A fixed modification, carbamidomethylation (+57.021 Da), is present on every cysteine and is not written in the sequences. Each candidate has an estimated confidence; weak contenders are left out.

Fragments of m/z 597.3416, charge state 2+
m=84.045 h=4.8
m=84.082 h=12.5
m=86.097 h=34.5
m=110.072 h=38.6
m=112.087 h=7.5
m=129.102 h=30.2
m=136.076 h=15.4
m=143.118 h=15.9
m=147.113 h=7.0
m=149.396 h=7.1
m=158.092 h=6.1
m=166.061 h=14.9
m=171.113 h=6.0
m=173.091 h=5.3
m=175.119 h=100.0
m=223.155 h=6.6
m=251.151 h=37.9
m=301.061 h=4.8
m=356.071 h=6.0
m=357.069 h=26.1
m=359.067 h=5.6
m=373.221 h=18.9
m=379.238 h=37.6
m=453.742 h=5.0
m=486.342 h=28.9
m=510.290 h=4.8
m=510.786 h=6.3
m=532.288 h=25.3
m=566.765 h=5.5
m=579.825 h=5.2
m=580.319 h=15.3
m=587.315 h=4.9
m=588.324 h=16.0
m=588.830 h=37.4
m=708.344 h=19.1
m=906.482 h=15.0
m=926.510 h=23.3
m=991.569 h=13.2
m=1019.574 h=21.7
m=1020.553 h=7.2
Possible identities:
- LHADRDVVLR (high, 95%)
Modified residues: none; Mass error: +0.8 ppm; Protein match: HTH-type transcriptional regulator (FRAAL6613, Q0RBF0); Position in protein: 112-121; Observed mass: 1192.669 Da
Interpreted peaks: 175.119: y1, 486.342: y4, 379.238: y6(2+), 251.151: b2, 708.344: b6, 906.482: b8, 453.742: b8(2+), 1019.574: b9, 510.290: b9(2+), 158.092: y1-17, 926.510: y8-17, 532.288: y9-17(2+), 223.155: a2, 991.569: a9, 588.830: p-17(2+), 86.097: imm(L/I), 110.072: imm(H), 112.087: imm(R-17)

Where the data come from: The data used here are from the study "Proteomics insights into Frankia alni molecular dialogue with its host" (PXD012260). Sample species: Frankia alni ACN14a. Proteins briefly run into SDS-PAGE, excised as a single band, trypsin-digested; peptides analysed by nanoLC-MS/MS on a Q Exactive HF. Conditions of this sample: strain: ACN14a. Protein digestion was performed with trypsin.